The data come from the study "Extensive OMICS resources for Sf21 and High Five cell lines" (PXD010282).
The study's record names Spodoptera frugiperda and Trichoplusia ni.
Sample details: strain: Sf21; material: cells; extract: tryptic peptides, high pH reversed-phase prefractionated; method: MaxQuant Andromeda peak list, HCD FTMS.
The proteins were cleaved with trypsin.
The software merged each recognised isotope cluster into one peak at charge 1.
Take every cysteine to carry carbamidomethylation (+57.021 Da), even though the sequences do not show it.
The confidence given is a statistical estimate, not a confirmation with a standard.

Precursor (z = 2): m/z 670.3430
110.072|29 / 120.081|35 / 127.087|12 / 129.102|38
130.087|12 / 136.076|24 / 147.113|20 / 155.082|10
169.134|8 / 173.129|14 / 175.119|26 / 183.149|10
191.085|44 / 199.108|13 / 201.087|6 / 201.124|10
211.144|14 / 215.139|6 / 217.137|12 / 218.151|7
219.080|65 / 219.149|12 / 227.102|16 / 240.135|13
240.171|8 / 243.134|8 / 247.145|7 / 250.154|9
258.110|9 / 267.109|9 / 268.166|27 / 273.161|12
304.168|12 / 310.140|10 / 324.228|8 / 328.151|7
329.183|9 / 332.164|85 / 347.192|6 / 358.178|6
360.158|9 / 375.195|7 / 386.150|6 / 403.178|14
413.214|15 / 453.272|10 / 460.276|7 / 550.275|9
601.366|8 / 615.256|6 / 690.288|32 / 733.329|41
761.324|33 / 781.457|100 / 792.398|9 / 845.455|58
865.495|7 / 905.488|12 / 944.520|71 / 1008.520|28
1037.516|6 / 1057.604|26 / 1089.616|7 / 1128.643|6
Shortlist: {"M[+15.9949]AIYPM[+15.9949]LLAER": "firm, 99%"}
Modifications: oxidation on M1 and oxidation on M6 | Formula: C59H98N14O17S2 | Monoisotopic mass: 1338.6676 Da | Share of listed intensity explained: 50% | Bonds covered: 6 of 10 | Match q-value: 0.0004 | Order not fixed by the main ion series: M1-A2, P5-M6, A9-E10
Identified fragments: y(1) = 175.12; y(3) = 375.20; y(5) = 601.37; y(7) = 845.46; y(8) = 1008.52; b(2) = 219.08; b(3) = 332.16; y(7)-CH4SO = 781.46; y(8)-CH4SO = 944.52; y(9)-CH4SO = 1057.60; y(10)-CH4SO = 1128.64; b(2)-CH4SO = 155.08; b(3)-CH4SO = 268.17; a(2) = 191.09; a(3) = 304.17; internal-PM[+15.9949]L = 358.18; Y immonium = 136.08